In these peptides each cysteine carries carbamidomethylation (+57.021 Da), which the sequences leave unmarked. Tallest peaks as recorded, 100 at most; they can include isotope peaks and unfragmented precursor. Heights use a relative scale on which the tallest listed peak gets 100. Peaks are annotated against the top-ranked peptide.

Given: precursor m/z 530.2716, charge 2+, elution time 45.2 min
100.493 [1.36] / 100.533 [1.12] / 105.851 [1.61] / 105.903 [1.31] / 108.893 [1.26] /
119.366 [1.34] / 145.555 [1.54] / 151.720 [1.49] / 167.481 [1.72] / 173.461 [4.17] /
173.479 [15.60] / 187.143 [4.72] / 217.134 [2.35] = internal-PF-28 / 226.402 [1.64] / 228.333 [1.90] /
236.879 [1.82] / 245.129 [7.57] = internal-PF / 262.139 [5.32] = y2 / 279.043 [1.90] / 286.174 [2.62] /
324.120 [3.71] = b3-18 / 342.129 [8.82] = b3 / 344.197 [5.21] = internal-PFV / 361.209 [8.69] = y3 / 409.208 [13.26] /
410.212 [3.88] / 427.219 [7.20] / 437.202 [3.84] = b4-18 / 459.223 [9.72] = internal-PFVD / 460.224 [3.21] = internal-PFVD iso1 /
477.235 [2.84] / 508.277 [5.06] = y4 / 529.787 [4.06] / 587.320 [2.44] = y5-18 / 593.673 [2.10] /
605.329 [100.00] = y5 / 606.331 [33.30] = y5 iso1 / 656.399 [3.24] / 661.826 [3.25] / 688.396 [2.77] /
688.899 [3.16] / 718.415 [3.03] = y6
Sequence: [Gln->pyro-Glu]-QETIPFVDK
Confidence: 0.99
Mods: cyclisation to pyroglutamate on the N-terminus; Monoisotopic mass: 1058.5284 Da; Error: +0.2 ppm; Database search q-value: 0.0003; From protein: RNA-binding protein (rmn1, B6K5G4); Organism: Schizosaccharomyces japonicus; Precursor neutral mass: 1058.529 Da

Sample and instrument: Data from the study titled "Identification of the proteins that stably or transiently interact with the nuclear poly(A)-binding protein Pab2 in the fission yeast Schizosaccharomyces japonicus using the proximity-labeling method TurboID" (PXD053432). The sample was prepared from Schizosaccharomyces japonicus. Conditions of this sample: material: vegetative cells; genotype: Pab2-TurboID fusion; treatment: bait: Pab2-TurboID proximity labeling; extract: streptavidin enrichment of biotinylated proteins. Digested with trypsin. Fragmentation by HCD; spectra measured on Orbitrap Fusion.